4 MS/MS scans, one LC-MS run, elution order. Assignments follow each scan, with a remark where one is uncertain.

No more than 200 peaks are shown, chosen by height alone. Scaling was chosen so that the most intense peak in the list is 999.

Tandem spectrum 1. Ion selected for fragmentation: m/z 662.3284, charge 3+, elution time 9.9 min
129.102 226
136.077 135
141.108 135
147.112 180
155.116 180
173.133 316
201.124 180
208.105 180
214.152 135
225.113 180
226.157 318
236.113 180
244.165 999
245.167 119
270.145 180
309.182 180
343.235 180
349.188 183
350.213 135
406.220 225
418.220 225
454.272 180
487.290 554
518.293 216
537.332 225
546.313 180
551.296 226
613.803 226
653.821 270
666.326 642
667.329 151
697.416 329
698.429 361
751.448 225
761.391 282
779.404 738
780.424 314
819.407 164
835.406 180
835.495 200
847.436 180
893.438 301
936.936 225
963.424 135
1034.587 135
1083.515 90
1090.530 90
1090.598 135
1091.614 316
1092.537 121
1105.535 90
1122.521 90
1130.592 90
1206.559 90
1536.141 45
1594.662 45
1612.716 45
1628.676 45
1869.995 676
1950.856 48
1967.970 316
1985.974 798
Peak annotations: 147.112 = y1 +K, 244.165 = y2 +P, 343.235 = y3 +V, 487.290 = y5 +GS, 697.416 = y7 +PI, 1206.559 = y12, 201.124 = b2 +LS, 666.326 = b7, 779.404 = b8 +I, 129.102 = y1-H2O, 270.145 = b3-H2O, 761.391 = b8-H2O, 245.167 = y2 M+1, 667.329 = b7 M+1
Assignment: LSSSPHGIPTGSS[+79.9663]PIGSVPK
Posterior probability: 0.60
Could also be: LSSSPHGIPTGS[+79.9663]SPIGSVPK, 0.25; LSSSPHGIPT[+79.9663]GSSPIGSVPK, 0.05
These differ only in where the modification sits.

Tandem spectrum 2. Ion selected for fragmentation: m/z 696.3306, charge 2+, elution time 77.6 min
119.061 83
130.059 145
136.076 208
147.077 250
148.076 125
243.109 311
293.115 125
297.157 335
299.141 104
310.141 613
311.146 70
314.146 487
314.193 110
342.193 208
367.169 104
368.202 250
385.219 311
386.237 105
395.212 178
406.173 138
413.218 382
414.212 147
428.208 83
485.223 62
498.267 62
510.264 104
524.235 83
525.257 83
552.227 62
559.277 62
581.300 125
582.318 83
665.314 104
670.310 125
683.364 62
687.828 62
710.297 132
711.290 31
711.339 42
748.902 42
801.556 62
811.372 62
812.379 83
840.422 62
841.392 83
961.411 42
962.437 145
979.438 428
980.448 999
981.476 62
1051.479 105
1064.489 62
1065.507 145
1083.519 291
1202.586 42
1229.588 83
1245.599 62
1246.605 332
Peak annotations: 147.077 = y1 +Q, 310.141 = y2 +Y, 710.297 = y7, 811.372 = y8 +T, 979.438 = y10 +PA, 413.218 = b6, 510.264 = b7 +P, 581.300 = b8 +A, 840.422 = b11 +TGT, 1245.599 = b15, 293.115 = y2-NH3, 962.437 = y10-NH3, 395.212 = b6-H2O, 1065.507 = b14-NH3, 385.219 = a6, 687.828 = precursor-NH3++, 243.109 = internal GGQ, 297.157 = internal GAAP, 406.173 = internal GGQY, 136.076 = imm(Y), 311.146 = y2 M+1
Assignment: VGGGAAPATGTGGQYQ
Posterior probability: 0.90
Could also be: n/a
Error: -0.8 ppm | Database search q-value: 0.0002 | Residues whose order the peaks leave open: V1-A6, G10-T11, G12-Q14

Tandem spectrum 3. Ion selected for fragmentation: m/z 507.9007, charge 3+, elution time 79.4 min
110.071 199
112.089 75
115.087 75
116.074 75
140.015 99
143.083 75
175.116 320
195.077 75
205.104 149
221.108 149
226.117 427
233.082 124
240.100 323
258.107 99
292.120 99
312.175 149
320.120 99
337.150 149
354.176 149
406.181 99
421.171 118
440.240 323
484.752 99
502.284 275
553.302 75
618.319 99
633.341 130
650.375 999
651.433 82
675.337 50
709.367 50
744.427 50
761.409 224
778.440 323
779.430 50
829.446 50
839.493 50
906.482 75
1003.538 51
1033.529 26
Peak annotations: 175.116 = y1 +R, 312.175 = y2 +H, 440.240 = y3 +Q, 650.375 = y5 +PL, 778.440 = y6 +Q, 906.482 = y7 +Q, 1003.538 = y8 +P, 502.284 = y8++, 633.341 = y5-NH3, 761.409 = y6-NH3, 618.319 = y10-H3PO4++, 258.107 = b3-H3PO4, 421.171 = b4-H3PO4, 226.117 = internal PQ, 354.176 = internal PQQ, 110.071 = imm(H)
Assignment: TSS[+79.9663]YPQQPLQHR
Posterior probability: 0.85
Could also be: TS[+79.9663]SYPQQPLQHR, 0.10
These differ only in where the modification sits.
Error: +1.9 ppm | Residues whose order the peaks leave open: T1-Y4, P8-L9

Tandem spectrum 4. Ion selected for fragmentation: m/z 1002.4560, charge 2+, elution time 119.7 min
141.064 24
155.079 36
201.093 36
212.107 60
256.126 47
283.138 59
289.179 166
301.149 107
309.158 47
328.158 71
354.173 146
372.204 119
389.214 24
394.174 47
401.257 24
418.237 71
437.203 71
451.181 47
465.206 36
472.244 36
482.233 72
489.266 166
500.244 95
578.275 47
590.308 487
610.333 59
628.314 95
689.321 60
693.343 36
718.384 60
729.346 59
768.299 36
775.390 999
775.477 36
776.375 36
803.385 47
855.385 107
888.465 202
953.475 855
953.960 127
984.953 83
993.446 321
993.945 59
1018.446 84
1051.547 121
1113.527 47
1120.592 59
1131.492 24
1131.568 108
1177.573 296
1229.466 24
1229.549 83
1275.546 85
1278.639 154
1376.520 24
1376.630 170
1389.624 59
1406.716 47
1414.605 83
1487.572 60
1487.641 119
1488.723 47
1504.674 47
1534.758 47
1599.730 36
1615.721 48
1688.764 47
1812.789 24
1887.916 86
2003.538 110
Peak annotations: 418.237 = y4, 489.266 = y5 +A, 590.308 = y6 +T, 718.384 = y7 +Q, 775.390 = y8 +G, 888.465 = y9 +I, 1051.547 = y10 +Y, 1275.546 = y12 +GS[+79.9663], 1376.630 = y13 +T, 1504.674 = y14 +Q, 301.149 = b4, 500.244 = b6 +AQ, 628.314 = b7 +Q, 729.346 = b8 +T, 1414.605 = b14, 472.244 = y5-NH3, 1177.573 = y12-H3PO4, 1278.639 = y13-H3PO4, 1406.716 = y14-H3PO4, 1487.641 = y14-NH3, 1534.758 = y15-H3PO4, 1615.721 = y15-NH3, 803.385 = y16-H3PO4++, 283.138 = b4-H2O, 354.173 = b5-H2O, 482.233 = b6-H2O, 855.385 = b10-H3PO4, 1018.446 = b11-H3PO4, 1488.723 = b16-H3PO4, 1688.764 = b18-H3PO4, 953.475 = precursor-H3PO4++, 993.446 = precursor-H2O++, 328.158 = internal AQQ, 993.945 = precursor-H2O++ M+1
Assignment: AAGTAQQTGS[+79.9663]YIGQTAEAAK
Posterior probability: 0.99
Could also be: n/a
Error: -1.1 ppm | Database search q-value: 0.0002 | Residues whose order the peaks leave open: A1-T4, A5-Q6, G9-S10, E17-K20

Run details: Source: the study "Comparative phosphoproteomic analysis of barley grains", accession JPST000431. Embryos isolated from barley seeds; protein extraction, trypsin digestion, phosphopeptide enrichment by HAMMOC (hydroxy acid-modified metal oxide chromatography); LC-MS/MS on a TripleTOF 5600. Sample details: organism: Hordeum vulgare; material: seed embryo; extract: phosphopeptide enrichment (HAMMOC). The protease used was trypsin. Tandem mass spectra were obtained on TripleTOF 5600.